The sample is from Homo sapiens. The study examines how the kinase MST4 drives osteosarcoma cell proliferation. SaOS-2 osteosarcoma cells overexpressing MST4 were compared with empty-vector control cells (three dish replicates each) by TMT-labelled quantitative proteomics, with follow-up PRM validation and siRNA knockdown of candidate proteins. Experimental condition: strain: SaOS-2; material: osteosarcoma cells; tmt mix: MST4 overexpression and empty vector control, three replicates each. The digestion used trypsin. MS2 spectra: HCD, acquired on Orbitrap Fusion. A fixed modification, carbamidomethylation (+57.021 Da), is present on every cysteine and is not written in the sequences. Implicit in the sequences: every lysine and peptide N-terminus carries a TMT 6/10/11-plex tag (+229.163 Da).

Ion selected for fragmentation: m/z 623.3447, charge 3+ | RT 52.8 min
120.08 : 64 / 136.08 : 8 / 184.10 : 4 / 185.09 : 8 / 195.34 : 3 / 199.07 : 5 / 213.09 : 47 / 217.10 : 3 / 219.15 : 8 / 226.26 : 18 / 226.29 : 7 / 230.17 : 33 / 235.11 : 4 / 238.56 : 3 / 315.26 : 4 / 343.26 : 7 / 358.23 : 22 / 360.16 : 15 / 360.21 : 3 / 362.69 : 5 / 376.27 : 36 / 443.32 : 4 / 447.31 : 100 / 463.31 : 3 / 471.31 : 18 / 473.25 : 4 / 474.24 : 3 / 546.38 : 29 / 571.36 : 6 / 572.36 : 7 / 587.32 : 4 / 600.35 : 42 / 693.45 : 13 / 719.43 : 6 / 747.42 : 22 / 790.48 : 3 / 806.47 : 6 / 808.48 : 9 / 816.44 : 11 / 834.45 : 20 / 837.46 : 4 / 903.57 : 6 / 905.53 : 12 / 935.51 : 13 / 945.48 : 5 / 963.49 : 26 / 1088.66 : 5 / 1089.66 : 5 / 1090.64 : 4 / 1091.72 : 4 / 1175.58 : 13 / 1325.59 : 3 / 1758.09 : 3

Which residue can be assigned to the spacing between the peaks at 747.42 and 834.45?
Delta = 87.03; match: serine (S) (residue mass 87.03).

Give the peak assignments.
- y1 +K, 376.27
- y2 +A, 447.31
- y3 +V, 546.38
- y4 +F, 693.45
- y5 +D, 808.48
- y6 +P, 905.53
- b1 +Q, 358.23
- b2 +L, 471.31
- b3 +E, 600.35
- b4 +F, 747.42
- b5 +S, 834.45
- b6 +E, 963.49
- b8 +PD, 1175.58
- b5-H2O, 816.44
- b6-H2O, 945.48
- a3, 572.36
- a4, 719.43
- int PD-CO, 185.09
- int PD, 213.09
- int PDF, 360.16
- imm F, 120.08
- intact tag, 230.17

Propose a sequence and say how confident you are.
1. QLEFSEPDFVAK (prob. 0.99)

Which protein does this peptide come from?
Uncharacterized protein C14orf119 (C14orf119, Q9NWQ9), residues 117 to 128.